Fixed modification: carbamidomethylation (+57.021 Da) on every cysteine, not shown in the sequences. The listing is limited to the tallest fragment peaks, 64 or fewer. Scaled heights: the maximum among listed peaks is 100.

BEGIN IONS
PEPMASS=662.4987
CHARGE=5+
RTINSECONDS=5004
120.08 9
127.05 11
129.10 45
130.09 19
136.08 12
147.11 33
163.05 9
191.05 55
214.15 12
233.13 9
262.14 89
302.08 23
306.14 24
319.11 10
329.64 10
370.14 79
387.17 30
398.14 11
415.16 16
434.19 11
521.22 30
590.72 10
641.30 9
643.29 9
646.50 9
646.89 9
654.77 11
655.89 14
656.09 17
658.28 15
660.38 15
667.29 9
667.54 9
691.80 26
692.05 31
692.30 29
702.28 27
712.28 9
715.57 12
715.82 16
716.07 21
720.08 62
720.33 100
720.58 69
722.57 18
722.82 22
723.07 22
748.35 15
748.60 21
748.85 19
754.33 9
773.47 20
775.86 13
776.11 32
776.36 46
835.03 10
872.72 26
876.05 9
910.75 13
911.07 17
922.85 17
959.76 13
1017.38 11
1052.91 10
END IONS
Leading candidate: [+43.0058]-M[+15.9949]QILVERFKPYCNFDKYDEDHSGDDK
Confidence: 85%
Precursor error: +0.6 ppm
Intensity explained: 34%
Bond coverage: 14 of 25
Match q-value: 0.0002
Neutral mass: 3307.457 Da
Order not shown by the fragments: L4-K9, P10-Y11, C12-F14, D18-D20, G23-D24
Annotated peaks:
- y2+, 262.14
- b1+, 191.05
- y1-H2O+, 129.10
- y1+, 147.11
- y5+, 521.22
- y17+++, 702.28
- b2-NH3+, 302.08
- y1-NH3+, 130.09
- y15++, 922.85
- b3-NH3+, 415.16
- y6+, 658.28
- y23+++, 959.76
- immonium Y, 136.08
- y11++, 654.77
- y4+, 434.19
- y9+, 1017.38
- y10++, 590.72
- y6++, 329.64
- b2+, 319.11
- y17++, 1052.91
- immonium F, 120.08
- a1+, 163.05
- y12++, 712.28

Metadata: Digestion enzyme: trypsin. Instrument: Orbitrap Exploris 480; fragmentation: HCD.